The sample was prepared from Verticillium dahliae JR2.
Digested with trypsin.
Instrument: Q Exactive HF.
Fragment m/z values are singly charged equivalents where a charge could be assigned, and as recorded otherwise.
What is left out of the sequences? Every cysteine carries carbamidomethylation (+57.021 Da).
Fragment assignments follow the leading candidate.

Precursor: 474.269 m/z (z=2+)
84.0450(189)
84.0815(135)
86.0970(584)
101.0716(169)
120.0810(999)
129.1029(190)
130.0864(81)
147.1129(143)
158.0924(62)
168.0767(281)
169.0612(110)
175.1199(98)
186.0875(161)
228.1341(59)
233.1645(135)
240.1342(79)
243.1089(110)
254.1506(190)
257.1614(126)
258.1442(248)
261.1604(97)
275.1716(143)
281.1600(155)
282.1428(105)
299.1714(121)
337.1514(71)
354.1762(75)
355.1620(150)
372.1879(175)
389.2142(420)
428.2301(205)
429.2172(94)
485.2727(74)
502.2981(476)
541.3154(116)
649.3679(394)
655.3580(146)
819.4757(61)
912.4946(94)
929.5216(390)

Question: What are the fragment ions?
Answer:
ion	m/z
y1 +K	147.1129
y2 +Q	275.1716
y3 +N	389.2142
y4 +L	502.2981
y5 +F	649.3679
y7 +GI	819.4757
b2 +QG	186.0875
b3 +I	299.1714
y1-H2O	129.1029
y1-NH3	130.0864
y2-H2O	257.1614
y2-NH3	258.1442
y3-NH3	372.1879
y4-NH3	485.2727
b2-H2O	168.0767
b2-NH3	169.0612
b3-H2O	281.1600
b3-NH3	282.1428
b4-H2O	428.2301
b4-NH3	429.2172
b5-H2O	541.3154
b6-H2O	655.3580
a1	101.0716
a2	158.0924
int. LN	228.1341
int. IF-CO	233.1645
int. NQ	243.1089
int. IF	261.1604
Q-NH3 immonium	84.0450
K-NH3 immonium	84.0815
L/I immonium	86.0970
F immonium	120.0810

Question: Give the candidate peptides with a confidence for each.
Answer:
1) QGIFLNQK [0.99]

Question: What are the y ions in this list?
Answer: y1, y2, y3, y4, y5 and y7.

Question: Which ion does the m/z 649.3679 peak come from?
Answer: m/z 649.3679 = y5; the last 5 residues (FLNQK), charge 1+.